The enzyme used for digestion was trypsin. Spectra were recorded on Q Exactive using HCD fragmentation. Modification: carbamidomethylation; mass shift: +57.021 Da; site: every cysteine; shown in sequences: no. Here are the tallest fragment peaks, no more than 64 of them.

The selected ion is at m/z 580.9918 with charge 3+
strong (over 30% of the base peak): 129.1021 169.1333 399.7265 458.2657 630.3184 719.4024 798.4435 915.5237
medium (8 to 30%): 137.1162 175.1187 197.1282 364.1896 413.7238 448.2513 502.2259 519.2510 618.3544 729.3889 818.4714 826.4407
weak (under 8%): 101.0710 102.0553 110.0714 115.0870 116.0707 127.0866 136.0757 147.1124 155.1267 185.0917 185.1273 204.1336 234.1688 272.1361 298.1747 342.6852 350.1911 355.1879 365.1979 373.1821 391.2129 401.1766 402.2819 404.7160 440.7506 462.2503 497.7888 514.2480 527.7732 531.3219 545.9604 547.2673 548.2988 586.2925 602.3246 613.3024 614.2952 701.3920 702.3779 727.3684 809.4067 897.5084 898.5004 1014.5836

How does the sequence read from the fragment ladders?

The 3+ precursor ion, m/z 580.9918, has neutral mass 1739.954 Da.

y ladder as read from the C-terminus, with water plus a proton (19.018) as the base:
y1 175.1187: +156.1009 = R
y3 402.2819: +227.1632 = a gap that could be K + V
y4 531.3219: +129.0400 = E
y5 618.3544: +87.0325 = S
y6 719.4024: +101.0480 = T
y7 818.4714: +99.0690 = V
y8 915.5237: +97.0523 = P
y9 1014.5836: +99.0599 = V
Last y ion to MH+: 726.38 = an unassigned stretch

b series, N-terminal end first, starting from the mass of a proton (1.007):
b2 272.1361: +271.1288 = a gap that could be D + R
b3 401.1766: +129.0405 = E
b4 502.2259: +101.0493 = T
b5 630.3184: +128.0925 = K
b6 727.3684: +97.0500 = P
b7 826.4407: +99.0723 = V

So far the sequence reads {271.1288}ETKPVPVTSE{227.1632}R, with masses in place of the unread parts.

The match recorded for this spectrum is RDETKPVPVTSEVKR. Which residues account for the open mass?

- RD: calculated 271.128, observed 271.1288
- VK: calculated 227.163, observed 227.1632
Total: 1739.953 Da calculated, 1739.954 Da from the precursor.

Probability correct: 99%
Labelled peaks: imm E (102.06); internal PV-CO (169.13); y1 (175.12); internal PV (197.13); b2 (272.14); internal PVT (298.17); b6-H2O 2+ (355.19); b6 2+ (364.19); a3 (373.18); b3 (401.18); y3 (402.28); b7-H2O 2+ (404.72); b7 2+ (413.72); y8 2+ (458.27); b8 2+ (462.25); b4 (502.23); internal PVTSE (514.25); y4 (531.32); a5 (602.32); y5 (618.35); b5 (630.32); y6-H2O (701.39); y6-NH3 (702.38); y6 (719.40); b6 (727.37); a7 (798.44); b7-NH3 (809.41); y7 (818.47); b7 (826.44); y8-H2O (897.51); y8-NH3 (898.50); y8 (915.52); y9 (1014.58)